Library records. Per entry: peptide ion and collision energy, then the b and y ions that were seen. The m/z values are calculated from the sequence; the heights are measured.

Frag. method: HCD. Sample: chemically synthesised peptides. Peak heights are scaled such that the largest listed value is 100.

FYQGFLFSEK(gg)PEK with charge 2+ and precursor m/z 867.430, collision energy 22
311.1390 25 b2
373.2082 73 y3
439.1976 39 b3
496.2191 26 b4
643.2875 21 b5
712.3644 77 y11^2
744.3887 19 y5
756.3715 24 b6
831.4207 76 y6
978.4891 89 y7
1091.5731 79 y8
1295.6631 100 y10
1361.6525 58 b10
1423.7216 20 y11

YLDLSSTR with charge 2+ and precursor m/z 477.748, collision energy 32
175.1190 5 y1
276.1666 2 y2
277.1547 9 b2
363.1987 5 y3
392.1816 10 b3
450.2307 23 y4
563.3148 31 y5
678.3417 100 y6
679.3297 26 b6
791.4258 19 y7

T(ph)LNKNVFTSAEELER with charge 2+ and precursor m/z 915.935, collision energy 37
175.1190 22 y1
304.1616 4 y2
417.2456 10 y3
546.2882 9 y4
675.3308 6 y5
711.8648 16 y12^2
746.3679 12 y6
833.4000 24 y7
934.4476 51 y8
1081.5160 100 y9
1180.5845 58 y10
1294.6273 75 y11
1422.7223 23 y12
1536.7653 4 y13

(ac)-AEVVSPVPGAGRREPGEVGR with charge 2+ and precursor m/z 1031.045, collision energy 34
175.1190 28 y1
243.0975 39 b2
331.2088 49 y3
342.1660 92 b3
441.2344 30 b4
528.2664 17 b5
556.7996 9 y10^2
614.3256 100 y6
669.3553 19 y13^2
724.3876 14 b7
743.3682 31 y7
767.4158 13 y15^2
810.9319 9 y16^2
865.9446 33 b17^2
899.4694 13 y8
910.0003 42 y18^2
943.9896 89 b19^2
1162.6215 17 b12
1318.7227 37 b13

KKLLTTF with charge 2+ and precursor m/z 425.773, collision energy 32
166.0863 100 y1
257.1972 7 b2
267.1339 34 y2
343.2340 4 b6^2
370.2813 8 b3
483.3653 7 b4
584.4130 12 b5
685.4607 12 b6
722.4447 6 y6

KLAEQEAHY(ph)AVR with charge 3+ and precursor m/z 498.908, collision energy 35
175.1190 57 y1
242.1863 4 b2
274.1874 4 y2
345.2245 32 y3
363.1602 62 y5^2
398.6787 31 y6^2
463.2000 3 y7^2
527.2293 4 y8^2
588.2542 93 y4
591.7506 25 y9^2
627.2692 91 y10^2
683.8112 40 y11^2
699.3672 6 b6
725.3130 94 y5
770.4043 4 b7
796.3502 100 y6
925.3928 37 y7
1182.4939 4 y9

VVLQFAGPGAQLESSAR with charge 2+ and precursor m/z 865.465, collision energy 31
175.1190 3 y1
199.1441 30 b2
246.1561 2 y2
312.2282 10 b3
333.1881 2 y3
420.2201 12 y4
440.2867 9 b4
508.2620 9 y10^2
536.7727 7 y11^2
549.2627 7 y5
572.2913 2 y12^2
587.3552 7 b5
645.8255 2 y13^2
658.3923 3 b6
662.3468 8 y6
715.4138 2 b7
790.4053 11 y7
861.4424 6 y8
918.4639 6 y9
1015.5167 63 y10
1072.5382 100 y11
1143.5753 70 y12
1290.6437 52 y13
1418.7023 10 y14
1531.7864 5 y15

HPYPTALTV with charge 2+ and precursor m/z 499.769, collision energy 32
110.0706 27 Imm-H
118.0863 33 y1
219.1339 100 y2
235.1190 34 b2
398.1823 20 b3
441.2294 11 b8^2
495.2350 1 b4
596.2827 8 b5
667.3198 79 b6
780.4039 61 b7
881.4516 8 b8

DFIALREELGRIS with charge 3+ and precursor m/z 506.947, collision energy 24
263.1026 23 b2
376.1867 6 b3
432.2565 3 y4
447.2238 2 b4
480.2671 4 y8^2
536.8091 17 y9^2
545.3406 2 y5
572.3276 90 y10^2
628.8697 100 y11^2
707.3961 2 b12^2

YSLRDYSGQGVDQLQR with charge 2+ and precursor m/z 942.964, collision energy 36
175.1190 48 y1
251.1026 12 b2
303.1775 13 y2
416.2616 11 y3
520.2878 14 b4
544.3202 100 y4
635.3148 24 b5
659.3471 6 y5
798.3781 7 b6
815.4370 13 y7
885.4101 6 b7
942.4316 4 b8
1000.5170 21 y9
1070.4901 5 b9
1087.5491 22 y10
1127.5116 10 b10
1226.5801 11 b11
1250.6124 24 y11
1341.6069 50 b12
1365.6393 7 y12

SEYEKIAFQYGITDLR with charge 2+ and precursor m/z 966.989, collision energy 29
175.1190 10 y1
217.0819 25 b2
288.2030 81 y2
380.1452 27 b3
504.2776 9 y4
509.1878 32 b4
637.2828 11 b5
674.3832 23 y6
712.8984 16 y12^2
750.3668 45 b6
777.4197 3 y13^2
821.4039 21 b7
837.4465 25 y7
858.9514 10 y14^2
965.5051 23 y8
968.4724 3 b8
1096.5310 3 b9
1112.5735 56 y9
1183.6106 100 y10
1296.6947 45 y11
1424.7897 8 y12
1645.7744 3 b14